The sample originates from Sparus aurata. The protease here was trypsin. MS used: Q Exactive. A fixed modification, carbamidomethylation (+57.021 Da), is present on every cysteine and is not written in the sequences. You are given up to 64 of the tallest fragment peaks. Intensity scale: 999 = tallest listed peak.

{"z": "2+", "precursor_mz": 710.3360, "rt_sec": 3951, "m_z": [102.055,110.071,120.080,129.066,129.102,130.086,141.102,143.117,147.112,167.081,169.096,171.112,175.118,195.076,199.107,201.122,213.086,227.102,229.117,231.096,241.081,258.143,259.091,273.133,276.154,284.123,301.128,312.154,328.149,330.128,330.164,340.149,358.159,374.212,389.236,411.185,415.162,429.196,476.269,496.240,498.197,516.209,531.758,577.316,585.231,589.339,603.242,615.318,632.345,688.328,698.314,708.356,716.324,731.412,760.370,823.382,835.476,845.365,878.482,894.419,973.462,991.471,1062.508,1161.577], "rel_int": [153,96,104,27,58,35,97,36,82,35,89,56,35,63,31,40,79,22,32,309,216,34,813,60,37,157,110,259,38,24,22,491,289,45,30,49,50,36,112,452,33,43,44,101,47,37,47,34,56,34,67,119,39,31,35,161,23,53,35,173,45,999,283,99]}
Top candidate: EEVAPADMTSLEK
Certainty: very strong, 99%
Other possibilities: none
Modified residues: none | Calculated mass: 1418.6599 Da | Matched intensity: 79% | Cleavages seen: 11 of 12 | Organism: Sparus aurata | Measured neutral mass: 1418.657 Da | Residues whose order the peaks leave open: none
Peak identities:
| m/z | ion |
|---|---|
| 102.055 | a(1) |
| 129.102 | y(1)-H2O |
| 130.086 | y(1)-NH3 |
| 141.102 | int. AP-CO |
| 143.117 | int. VA-CO |
| 147.112 | y(1) |
| 169.096 | int. AP |
| 171.112 | int. VA |
| 201.122 | int. SL |
| 229.117 | int. EV |
| 231.096 | a(2) |
| 241.081 | b(2)-H2O |
| 258.143 | y(2)-H2O |
| 259.091 | b(2) |
| 276.154 | y(2) |
| 284.123 | int. PAD |
| 330.164 | a(3) |
| 340.149 | b(3)-H2O |
| 358.159 | b(3) |
| 389.236 | y(3) |
| 411.185 | b(4)-H2O |
| 415.162 | int. PADM |
| 429.196 | b(4) |
| 476.269 | y(4) |
| 496.240 | y(9)^2 |
| 516.209 | int. PADMT |
| 531.758 | y(10)^2 |
| 577.316 | y(5) |
| 603.242 | int. PADMTS |
| 708.356 | y(6) |
| 823.382 | y(7) |
| 894.419 | y(8) |
| 973.462 | y(9)-H2O |
| 991.471 | y(9) |
| 1062.508 | y(10) |
| 1161.577 | y(11) |